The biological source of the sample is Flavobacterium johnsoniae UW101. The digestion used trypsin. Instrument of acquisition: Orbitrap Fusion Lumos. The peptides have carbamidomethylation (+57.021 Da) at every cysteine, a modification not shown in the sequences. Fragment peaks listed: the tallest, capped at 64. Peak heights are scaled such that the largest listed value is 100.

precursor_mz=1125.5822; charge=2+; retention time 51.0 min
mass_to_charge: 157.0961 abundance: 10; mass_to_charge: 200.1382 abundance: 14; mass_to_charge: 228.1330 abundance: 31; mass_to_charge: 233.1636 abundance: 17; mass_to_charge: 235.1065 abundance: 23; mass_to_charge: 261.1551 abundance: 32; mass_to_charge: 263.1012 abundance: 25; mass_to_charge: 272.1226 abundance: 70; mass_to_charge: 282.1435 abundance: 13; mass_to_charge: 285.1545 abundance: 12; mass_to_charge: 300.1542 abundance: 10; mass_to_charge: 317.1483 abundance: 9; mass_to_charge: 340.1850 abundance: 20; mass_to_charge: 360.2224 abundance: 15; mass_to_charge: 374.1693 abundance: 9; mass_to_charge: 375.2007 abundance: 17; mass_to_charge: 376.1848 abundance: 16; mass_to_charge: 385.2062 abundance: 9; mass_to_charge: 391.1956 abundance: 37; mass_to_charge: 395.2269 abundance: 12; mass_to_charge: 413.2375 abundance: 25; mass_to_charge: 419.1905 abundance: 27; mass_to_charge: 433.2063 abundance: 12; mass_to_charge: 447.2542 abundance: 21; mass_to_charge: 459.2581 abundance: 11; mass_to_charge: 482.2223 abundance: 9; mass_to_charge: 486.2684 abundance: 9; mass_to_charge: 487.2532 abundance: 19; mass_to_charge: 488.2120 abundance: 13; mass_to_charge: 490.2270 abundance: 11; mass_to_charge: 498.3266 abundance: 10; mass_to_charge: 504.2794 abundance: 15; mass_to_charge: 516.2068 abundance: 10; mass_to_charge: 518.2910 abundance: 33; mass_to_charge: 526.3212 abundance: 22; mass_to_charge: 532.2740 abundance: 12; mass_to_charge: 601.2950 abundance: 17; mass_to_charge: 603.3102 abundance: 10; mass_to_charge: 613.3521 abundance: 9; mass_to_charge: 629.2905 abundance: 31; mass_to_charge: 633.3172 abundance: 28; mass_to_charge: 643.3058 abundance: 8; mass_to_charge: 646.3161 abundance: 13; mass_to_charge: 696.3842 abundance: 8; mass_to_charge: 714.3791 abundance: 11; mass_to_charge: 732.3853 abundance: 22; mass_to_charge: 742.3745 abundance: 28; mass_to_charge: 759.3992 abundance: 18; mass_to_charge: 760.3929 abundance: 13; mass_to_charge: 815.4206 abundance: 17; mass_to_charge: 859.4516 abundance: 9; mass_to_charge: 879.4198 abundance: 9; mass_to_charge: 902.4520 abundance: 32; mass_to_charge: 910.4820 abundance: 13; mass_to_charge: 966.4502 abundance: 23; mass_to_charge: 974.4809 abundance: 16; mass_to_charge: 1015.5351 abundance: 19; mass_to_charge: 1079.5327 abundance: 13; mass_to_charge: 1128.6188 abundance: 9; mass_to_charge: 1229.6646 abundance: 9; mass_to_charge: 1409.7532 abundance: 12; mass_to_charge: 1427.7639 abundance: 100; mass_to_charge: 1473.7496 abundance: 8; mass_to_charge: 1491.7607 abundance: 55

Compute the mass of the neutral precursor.
2249.150 Da, which is the difference m/z − 1.00728 multiplied by 2.

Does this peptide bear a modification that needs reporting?
Yes. On the peptide: oxidation on M14.

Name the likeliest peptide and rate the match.
* GVDFINIPTTLLSM[Oxidation]VDASVGGK (almost certain, 99%)

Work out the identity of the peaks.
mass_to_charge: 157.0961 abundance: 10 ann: b2+; mass_to_charge: 200.1382 abundance: 14 ann: ?; mass_to_charge: 228.1330 abundance: 31 ann: ?; mass_to_charge: 233.1636 abundance: 17 ann: ?; mass_to_charge: 235.1065 abundance: 23 ann: ?; mass_to_charge: 261.1551 abundance: 32 ann: y3+; mass_to_charge: 263.1012 abundance: 25 ann: ?; mass_to_charge: 272.1226 abundance: 70 ann: b3+; mass_to_charge: 282.1435 abundance: 13 ann: int. PTT-H2O; mass_to_charge: 285.1545 abundance: 12 ann: ?; mass_to_charge: 300.1542 abundance: 10 ann: int. PTT; mass_to_charge: 317.1483 abundance: 9 ann: ?; mass_to_charge: 340.1850 abundance: 20 ann: ?; mass_to_charge: 360.2224 abundance: 15 ann: y4+; mass_to_charge: 374.1693 abundance: 9 ann: ?; mass_to_charge: 375.2007 abundance: 17 ann: int. FIN; mass_to_charge: 376.1848 abundance: 16 ann: int. DFI; mass_to_charge: 385.2062 abundance: 9 ann: ?; mass_to_charge: 391.1956 abundance: 37 ann: a4+; mass_to_charge: 395.2269 abundance: 12 ann: ?; mass_to_charge: 413.2375 abundance: 25 ann: int. IPTT; mass_to_charge: 419.1905 abundance: 27 ann: b4+; mass_to_charge: 433.2063 abundance: 12 ann: ?; mass_to_charge: 447.2542 abundance: 21 ann: y5+; mass_to_charge: 459.2581 abundance: 11 ann: ?; mass_to_charge: 482.2223 abundance: 9 ann: ?; mass_to_charge: 486.2684 abundance: 9 ann: ?; mass_to_charge: 487.2532 abundance: 19 ann: ?; mass_to_charge: 488.2120 abundance: 13 ann: ?; mass_to_charge: 490.2270 abundance: 11 ann: int. DFIN; mass_to_charge: 498.3266 abundance: 10 ann: ?; mass_to_charge: 504.2794 abundance: 15 ann: a5+; mass_to_charge: 516.2068 abundance: 10 ann: ?; mass_to_charge: 518.2910 abundance: 33 ann: y6+; mass_to_charge: 526.3212 abundance: 22 ann: int. PTTLL; mass_to_charge: 532.2740 abundance: 12 ann: b5+; mass_to_charge: 601.2950 abundance: 17 ann: ?; mass_to_charge: 603.3102 abundance: 10 ann: ?; mass_to_charge: 613.3521 abundance: 9 ann: int. PTTLLS; mass_to_charge: 629.2905 abundance: 31 ann: b6-NH3+; mass_to_charge: 633.3172 abundance: 28 ann: y7+; mass_to_charge: 643.3058 abundance: 8 ann: ?; mass_to_charge: 646.3161 abundance: 13 ann: b6+; mass_to_charge: 696.3842 abundance: 8 ann: ?; mass_to_charge: 714.3791 abundance: 11 ann: y8-H2O+; mass_to_charge: 732.3853 abundance: 22 ann: y8+; mass_to_charge: 742.3745 abundance: 28 ann: b7-NH3+; mass_to_charge: 759.3992 abundance: 18 ann: b7+; mass_to_charge: 760.3929 abundance: 13 ann: ?; mass_to_charge: 815.4206 abundance: 17 ann: y9-CH4SO+; mass_to_charge: 859.4516 abundance: 9 ann: ?; mass_to_charge: 879.4198 abundance: 9 ann: y9+; mass_to_charge: 902.4520 abundance: 32 ann: y10-CH4SO+; mass_to_charge: 910.4820 abundance: 13 ann: ?; mass_to_charge: 966.4502 abundance: 23 ann: y10+; mass_to_charge: 974.4809 abundance: 16 ann: ?; mass_to_charge: 1015.5351 abundance: 19 ann: y11-CH4SO+; mass_to_charge: 1079.5327 abundance: 13 ann: y11+; mass_to_charge: 1128.6188 abundance: 9 ann: y12-CH4SO+; mass_to_charge: 1229.6646 abundance: 9 ann: y13-CH4SO+; mass_to_charge: 1409.7532 abundance: 12 ann: ?; mass_to_charge: 1427.7639 abundance: 100 ann: y15-CH4SO+; mass_to_charge: 1473.7496 abundance: 8 ann: y15-H2O+; mass_to_charge: 1491.7607 abundance: 55 ann: y15+

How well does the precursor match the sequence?
Calculated m/z: 1125.5879; error: -5.1 ppm.

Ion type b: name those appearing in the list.
b2, b3, b4, b5, b6 and b7.

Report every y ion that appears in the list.
y3, y4, y5, y6, y7, y8, y9, y10, y11 and y15.

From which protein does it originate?
3-dehydroquinate synthase (Fjoh_2812, A5FG37), residues 116 to 137.